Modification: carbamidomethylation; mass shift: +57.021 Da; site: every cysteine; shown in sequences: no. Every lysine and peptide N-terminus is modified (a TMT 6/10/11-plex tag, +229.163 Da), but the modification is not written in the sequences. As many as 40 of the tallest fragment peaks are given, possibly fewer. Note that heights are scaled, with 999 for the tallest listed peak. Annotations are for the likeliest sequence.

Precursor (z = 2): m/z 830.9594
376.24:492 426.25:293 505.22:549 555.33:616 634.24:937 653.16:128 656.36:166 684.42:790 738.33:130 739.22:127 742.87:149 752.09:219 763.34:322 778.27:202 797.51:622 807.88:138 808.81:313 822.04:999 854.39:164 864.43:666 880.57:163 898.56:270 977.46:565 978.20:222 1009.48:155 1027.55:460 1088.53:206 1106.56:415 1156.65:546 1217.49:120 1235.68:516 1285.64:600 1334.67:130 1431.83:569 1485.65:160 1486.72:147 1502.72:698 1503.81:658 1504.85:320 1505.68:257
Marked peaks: 822.04 p-H2O++; 634.24 y3; 684.42 b4; 864.43 y5; 797.51 b5; 555.33 b3; 1285.64 b9; 977.46 y6; 505.22 y2; 1156.65 b8; 1235.68 y8; 376.24 y1; 1027.55 b7; 1106.56 y7; 763.34 y4; 426.25 b2; 898.56 b6; 1088.53 y7-H2O; 656.36 a4; 880.57 b6-H2O; 1009.48 b7-H2O; 1334.67 y9; 1217.49 y8-H2O
Match: PVEELTEEEK (99%)
Chemical formula: C67[13C]8H123N13[15N]2O26; Calculated mass: 1659.8973 Da; Share of listed intensity explained: 70%; Cleavages seen: 9 of 9; Organism: Homo sapiens; Order not shown by the fragments: none

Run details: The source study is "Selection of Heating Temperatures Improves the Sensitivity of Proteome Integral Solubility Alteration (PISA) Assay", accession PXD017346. In terms of species, the sample is from Homo sapiens. Sample conditions: material: cell line lysate. Digestion of the proteins employed trypsin. Which instrument and fragmentation? Orbitrap Fusion and CID. Expect fragment mass errors of up to 0.5 m/z.